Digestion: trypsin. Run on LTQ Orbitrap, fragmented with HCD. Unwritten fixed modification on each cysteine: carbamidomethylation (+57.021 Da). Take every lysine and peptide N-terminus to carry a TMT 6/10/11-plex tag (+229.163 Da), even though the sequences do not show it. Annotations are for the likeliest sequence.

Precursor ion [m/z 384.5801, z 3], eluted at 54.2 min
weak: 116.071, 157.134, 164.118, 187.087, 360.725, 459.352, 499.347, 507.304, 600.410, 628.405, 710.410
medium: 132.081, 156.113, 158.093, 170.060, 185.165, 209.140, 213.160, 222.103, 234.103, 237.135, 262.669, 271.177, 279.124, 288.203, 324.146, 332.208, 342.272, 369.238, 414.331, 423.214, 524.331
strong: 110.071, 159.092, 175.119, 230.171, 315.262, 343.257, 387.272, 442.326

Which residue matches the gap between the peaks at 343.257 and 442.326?
That is a gap of 99.069, so it matches valine (V) (residue mass 99.068).

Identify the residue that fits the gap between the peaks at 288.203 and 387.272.
The gap is 99.069, which matches valine (V), residue mass 99.068.

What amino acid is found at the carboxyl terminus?
The residue is arginine (R).

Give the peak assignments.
{"175.12": "y1 +R", "288.20": "y2 +I", "387.27": "y3 +V", "524.33": "y4 +H", "262.67": "y4++", "710.41": "y5 +W", "343.26": "b1 +I", "442.33": "b2 +V", "628.41": "b3 +W", "158.09": "y1-NH3", "271.18": "y2-NH3", "507.30": "y4-NH3", "315.26": "a1", "414.33": "a2", "600.41": "a3", "185.17": "internal VI-CO", "209.14": "internal HV-CO", "213.16": "internal VI", "237.14": "internal HV", "324.15": "internal WH", "423.21": "internal VWH", "110.07": "imm. H", "159.09": "imm. W", "230.17": "intact tag"}

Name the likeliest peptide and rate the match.
IVWHVIR (0.99)

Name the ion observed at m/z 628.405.
m/z 628.405 represents b3, namely the first 3 residues (IVW), charge 1+.